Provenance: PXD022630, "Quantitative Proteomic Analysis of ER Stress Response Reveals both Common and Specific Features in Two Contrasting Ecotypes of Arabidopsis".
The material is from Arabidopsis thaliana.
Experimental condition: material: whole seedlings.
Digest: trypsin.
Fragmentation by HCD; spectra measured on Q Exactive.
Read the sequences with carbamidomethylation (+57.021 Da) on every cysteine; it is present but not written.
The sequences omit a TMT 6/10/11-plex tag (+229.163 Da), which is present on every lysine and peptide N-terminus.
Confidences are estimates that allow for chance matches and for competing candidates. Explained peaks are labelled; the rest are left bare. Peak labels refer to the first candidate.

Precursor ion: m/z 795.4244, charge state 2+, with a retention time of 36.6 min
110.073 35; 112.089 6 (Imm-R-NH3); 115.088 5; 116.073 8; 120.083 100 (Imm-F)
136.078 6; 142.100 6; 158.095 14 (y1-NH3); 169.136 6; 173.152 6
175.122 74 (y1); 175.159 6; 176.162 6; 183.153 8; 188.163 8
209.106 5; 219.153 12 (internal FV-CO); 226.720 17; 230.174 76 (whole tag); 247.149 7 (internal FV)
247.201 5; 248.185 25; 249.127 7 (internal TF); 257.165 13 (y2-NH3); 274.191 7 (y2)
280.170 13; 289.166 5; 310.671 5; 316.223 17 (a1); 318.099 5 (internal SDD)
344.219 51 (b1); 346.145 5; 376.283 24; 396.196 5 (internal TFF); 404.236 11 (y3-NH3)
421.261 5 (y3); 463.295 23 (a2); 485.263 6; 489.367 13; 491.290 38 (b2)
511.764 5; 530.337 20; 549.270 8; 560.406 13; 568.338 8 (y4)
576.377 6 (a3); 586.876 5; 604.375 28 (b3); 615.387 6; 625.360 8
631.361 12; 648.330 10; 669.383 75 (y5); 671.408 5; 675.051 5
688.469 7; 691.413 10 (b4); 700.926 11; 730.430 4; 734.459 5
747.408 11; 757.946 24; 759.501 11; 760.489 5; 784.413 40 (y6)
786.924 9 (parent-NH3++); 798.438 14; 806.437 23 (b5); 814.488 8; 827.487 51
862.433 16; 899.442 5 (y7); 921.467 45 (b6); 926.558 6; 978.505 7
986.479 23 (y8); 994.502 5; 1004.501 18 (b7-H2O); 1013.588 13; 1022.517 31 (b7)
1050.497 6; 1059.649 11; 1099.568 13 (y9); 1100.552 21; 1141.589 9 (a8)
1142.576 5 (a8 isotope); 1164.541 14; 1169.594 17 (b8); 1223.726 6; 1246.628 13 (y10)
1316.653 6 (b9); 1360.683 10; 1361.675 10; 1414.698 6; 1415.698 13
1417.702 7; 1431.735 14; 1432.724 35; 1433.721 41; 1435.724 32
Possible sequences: {"NFISDDTFFVR": 0.99}
Modified residues: only the fixed ones
Calculated monoisotopic mass: 1588.8088 Da
Mass error: +16.0 ppm
Taxon: Arabidopsis thaliana
Residues the ladder does not order: none